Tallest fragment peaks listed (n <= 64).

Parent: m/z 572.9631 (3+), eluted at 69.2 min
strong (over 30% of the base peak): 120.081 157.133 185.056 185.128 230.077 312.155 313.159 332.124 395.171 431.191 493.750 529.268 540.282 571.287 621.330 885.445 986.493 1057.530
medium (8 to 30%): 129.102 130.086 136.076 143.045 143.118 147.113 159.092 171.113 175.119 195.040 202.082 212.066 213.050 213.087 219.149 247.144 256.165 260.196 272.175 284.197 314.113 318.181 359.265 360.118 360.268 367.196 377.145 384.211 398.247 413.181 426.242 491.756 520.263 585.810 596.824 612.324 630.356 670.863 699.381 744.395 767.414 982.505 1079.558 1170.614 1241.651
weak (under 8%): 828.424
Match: DNFVALATGEKGFGYK
Confidence in the match: confident
Runners-up: none close
Modified residues: none | Calculated mass: 1715.8519 Da | Cleavages seen: 12 of 15 | Source protein: Peptidyl-prolyl cis-trans isomerase B (PPIB, P23284) | Residues: 74-89 | Residues the ladder does not order: D1-N2, G12-F13, G14-Y15
Fragment assignments: 230.077 [b2]; 157.133 [int. AL-CO]; 986.493 [y9]; 1057.530 [y10]; 120.081 [imm(F)]; 885.445 [y8]; 185.128 [int. AL]; 529.268 [y10^2+]; 571.287 [y5]; 493.750 [y9^2+]; 621.330 [y12^2+]; 219.149 [int. FV-CO]; 147.113 [y1]; 129.102 [y1-H2O]; 212.066 [b2-H2O]; 377.145 [b3]; 699.381 [y6]; 213.050 [b2-NH3]; 585.810 [y11^2+]; 318.181 [int. FVA]; 202.082 [a2]; 247.144 [int. FV]; 171.113 [int. VA]; 256.165 [int. ALA]; 130.086 [y1-NH3]; 284.197 [int. VAL]; 367.196 [y3]; 1170.614 [y11]; 136.076 [imm(Y)]; 1241.651 [y12]; 520.263 [y10-H2O^2+]; 670.863 [y13^2+]; 612.324 [y12-H2O^2+]; 143.118 [int. VA-CO]; 360.118 [b3-NH3]; 744.395 [y14^2+]; 828.424 [y7]

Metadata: Sample organism: Homo sapiens. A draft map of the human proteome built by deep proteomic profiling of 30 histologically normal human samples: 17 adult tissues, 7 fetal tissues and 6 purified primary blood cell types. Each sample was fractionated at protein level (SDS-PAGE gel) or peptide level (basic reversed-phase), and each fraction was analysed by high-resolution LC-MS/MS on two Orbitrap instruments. Experimental condition: clinical group: histologically normal; time: fetal; material: liver; extract: basic reversed-phase peptide fractionation; method: basic reversed-phase fractionation, LTQ Orbitrap Elite; fraction: 33. Tandem mass spectra were obtained by HCD.